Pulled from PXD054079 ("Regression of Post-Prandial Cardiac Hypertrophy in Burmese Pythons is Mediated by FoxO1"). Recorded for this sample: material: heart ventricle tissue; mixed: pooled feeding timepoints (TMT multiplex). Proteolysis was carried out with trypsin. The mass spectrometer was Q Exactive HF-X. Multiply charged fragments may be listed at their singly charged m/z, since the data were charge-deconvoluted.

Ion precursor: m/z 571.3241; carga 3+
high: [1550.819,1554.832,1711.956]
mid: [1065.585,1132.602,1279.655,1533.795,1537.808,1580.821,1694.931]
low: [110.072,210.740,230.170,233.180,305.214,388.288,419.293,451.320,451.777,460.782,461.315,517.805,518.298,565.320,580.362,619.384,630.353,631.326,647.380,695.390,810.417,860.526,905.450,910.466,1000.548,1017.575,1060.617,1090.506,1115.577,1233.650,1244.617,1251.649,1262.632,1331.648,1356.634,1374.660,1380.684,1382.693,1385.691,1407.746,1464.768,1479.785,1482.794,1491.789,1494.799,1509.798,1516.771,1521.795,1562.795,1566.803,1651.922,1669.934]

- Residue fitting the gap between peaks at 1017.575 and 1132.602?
  Measured gap 115.027 versus residue mass 115.027: a match to aspartate (D).

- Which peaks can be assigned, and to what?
  - y1, 451.320
- y2, 580.362
- y3, 695.390
- y4, 810.417
- y6, 1065.585
- y8, 1251.649
- b1, 461.315
- b3, 647.380
- b5++, 451.777
- b6, 1017.575
- b7, 1132.602
- b8++, 631.326
- b3-NH3, 630.353
- b6-NH3, 1000.548
- b7-NH3, 1115.577
- b8-NH3, 1244.617
- a3, 619.384
- prec-H2O+++, 565.320
- prec, 1711.956
- whole tag, 305.214

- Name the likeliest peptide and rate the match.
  {"[+304.2071]-RGEVRDDEK[+304.2071]": "confident"}

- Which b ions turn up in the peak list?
  b1, b3, b5, b6, b7 and b8.